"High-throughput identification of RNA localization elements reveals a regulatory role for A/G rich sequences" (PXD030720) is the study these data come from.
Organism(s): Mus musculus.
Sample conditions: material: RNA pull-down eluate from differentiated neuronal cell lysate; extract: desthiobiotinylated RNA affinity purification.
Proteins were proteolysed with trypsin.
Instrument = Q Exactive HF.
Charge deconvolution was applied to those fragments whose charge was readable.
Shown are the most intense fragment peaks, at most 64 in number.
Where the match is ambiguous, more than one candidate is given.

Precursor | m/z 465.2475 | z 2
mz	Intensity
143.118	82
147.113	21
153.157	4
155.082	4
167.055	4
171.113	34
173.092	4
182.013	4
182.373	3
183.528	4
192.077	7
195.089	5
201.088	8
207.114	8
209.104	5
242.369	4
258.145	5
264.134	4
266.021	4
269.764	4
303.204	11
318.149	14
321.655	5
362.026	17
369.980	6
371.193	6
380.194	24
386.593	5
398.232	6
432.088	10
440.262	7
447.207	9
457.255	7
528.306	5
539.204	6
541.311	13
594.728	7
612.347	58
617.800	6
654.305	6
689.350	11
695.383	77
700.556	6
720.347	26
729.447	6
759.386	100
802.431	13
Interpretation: AVM[Oxidation]ATHGVK
Estimated probability: 0.99
Modified residues: oxidation on M3; Elemental formula: C39H68N12O12S; Theoretical neutral mass: 928.4800 Da; Bonds covered: 6 of 8; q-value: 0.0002; Residues the ladder does not order: A1-V2, G7-V8
Peak assignments: 143.118 = a2, 147.113 = y1, 155.082 = internal-AT-18, 171.113 = b2, 173.092 = internal-AT, 195.089 = internal-HG, 303.204 = y3, 318.149 = b3, 371.193 = y7-18^2+, 380.194 = y7^2+, 440.262 = y4, 541.311 = y5, 612.347 = y6, 695.383 = y7-64, 759.386 = y7